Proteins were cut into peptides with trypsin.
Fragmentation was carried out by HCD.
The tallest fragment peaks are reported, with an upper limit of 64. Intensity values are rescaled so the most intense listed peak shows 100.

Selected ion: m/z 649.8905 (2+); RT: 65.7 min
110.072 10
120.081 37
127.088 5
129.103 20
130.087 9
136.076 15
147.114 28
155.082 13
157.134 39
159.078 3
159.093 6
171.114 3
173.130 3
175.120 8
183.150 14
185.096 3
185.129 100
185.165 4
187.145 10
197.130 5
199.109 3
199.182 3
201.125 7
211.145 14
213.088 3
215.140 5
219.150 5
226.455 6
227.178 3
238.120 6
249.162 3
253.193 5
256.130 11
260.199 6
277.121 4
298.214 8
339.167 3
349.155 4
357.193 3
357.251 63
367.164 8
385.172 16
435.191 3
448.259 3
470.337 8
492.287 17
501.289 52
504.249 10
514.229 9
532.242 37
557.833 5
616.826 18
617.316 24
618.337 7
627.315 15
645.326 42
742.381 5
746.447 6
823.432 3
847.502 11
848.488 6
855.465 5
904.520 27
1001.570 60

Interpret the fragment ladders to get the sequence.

The precursor has m/z 649.8905 and charge 2+, which gives a neutral mass of 1297.766 Da.

The y series is read from the C-terminus and starts from water plus a proton (19.018):
y1 147.114: +128.096 = K
y2 260.199: +113.085 = L/I
y3 357.251: +97.052 = P
y4 470.337: +113.086 = L/I
y6 746.447: +276.110 = a gap that could be E + F
y7 847.502: +101.055 = T
y8 904.520: +57.018 = G
y9 1001.570: +97.050 = P
Going from the last y ion to the whole peptide (MH+): 297.20 = a gap, left open

Stepping through the b ions from the N-terminus, beginning from a proton (1.007):
b2 185.129: +184.122 = a gap that could be A + L/I
b3 298.214: +113.085 = L/I

From these steps alone: [184.122]LPGT[276.110]LPLK. Mass does not tell L from I, so L stands for either.

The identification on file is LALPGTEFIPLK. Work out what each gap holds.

184.122: LA, 184.121 by calculation
276.110: EF, 276.111 by calculation
Calculated mass 1297.765 Da; observed 1297.766 Da.

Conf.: 99%
Fragment annotation:
185.129 b_2
357.251 y_3
1001.570 y_9
501.289 y_9++
645.326 internal PGTEFI
157.134 a_2
120.081 immonium F
532.242 internal PGTEF
147.114 y_1
904.520 y_8
129.103 y_1-H2O
492.287 y_9-H2O++
385.172 internal PGTE
183.150 internal LP-CO
211.145 internal LP
155.082 internal PG
256.130 internal PGT
847.502 y_7
130.087 y_1-NH3
470.337 y_4
298.214 b_3
238.120 internal PGT-H2O
260.199 y_2
746.447 y_6
127.088 internal PG-CO
557.833 y_10++
277.121 internal EF
159.078 internal GT
435.191 internal GTEF